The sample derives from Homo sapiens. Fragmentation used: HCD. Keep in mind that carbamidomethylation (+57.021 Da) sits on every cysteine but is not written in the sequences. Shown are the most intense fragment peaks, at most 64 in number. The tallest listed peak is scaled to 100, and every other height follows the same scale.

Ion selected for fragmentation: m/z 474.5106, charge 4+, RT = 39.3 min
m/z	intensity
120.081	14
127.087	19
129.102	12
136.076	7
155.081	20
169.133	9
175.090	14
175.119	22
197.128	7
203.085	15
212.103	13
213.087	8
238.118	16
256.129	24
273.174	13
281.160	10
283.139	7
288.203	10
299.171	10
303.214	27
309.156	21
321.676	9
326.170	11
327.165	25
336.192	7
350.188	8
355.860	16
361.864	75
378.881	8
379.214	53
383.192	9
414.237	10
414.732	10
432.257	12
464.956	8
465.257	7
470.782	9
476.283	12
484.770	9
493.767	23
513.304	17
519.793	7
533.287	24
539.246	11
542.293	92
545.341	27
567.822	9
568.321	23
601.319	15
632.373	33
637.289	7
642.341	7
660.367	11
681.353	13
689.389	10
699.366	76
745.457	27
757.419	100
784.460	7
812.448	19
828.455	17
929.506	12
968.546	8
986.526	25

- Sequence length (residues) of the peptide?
  Number of residues: 18.

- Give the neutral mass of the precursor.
  Evaluating 4 × (m/z − 1.00728) gives 1894.013 Da.

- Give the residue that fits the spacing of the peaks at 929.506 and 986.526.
  Peak-to-peak difference 57.020; matches glycine (G), residue mass 57.021.

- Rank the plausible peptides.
  KTSPVEGLPGTAPDLEKR
Conf.: almost certain, 99%

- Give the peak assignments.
  127.087 = int(PG-CO), 155.081 = int(PG), 169.133 = int(PV-CO), 175.119 = y1, 197.128 = int(PV), 213.087 = int(PD), 238.118 = int(PGT-H2O), 256.129 = int(PGT), 273.174 = y4(2+), 299.171 = b3-H2O, 303.214 = y2, 321.676 = b6(2+), 326.170 = int(PVE), 327.165 = int(PGTA), 350.188 = b7(2+), 361.864 = y10(3+), 379.214 = y6(2+), 383.192 = int(PVEG), 414.237 = b4, 414.732 = y7(2+), 432.257 = y3, 465.257 = y8(2+), 493.767 = y9(2+), 513.304 = b5, 533.287 = y10-H2O(2+), 539.246 = int(PGTAPD), 542.293 = y10(2+), 545.341 = y4, 642.341 = b6, 660.367 = y5, 681.353 = b7-H2O, 699.366 = b7, 757.419 = y6, 784.460 = a8, 812.448 = b8, 828.455 = y7, 929.506 = y8, 986.526 = y9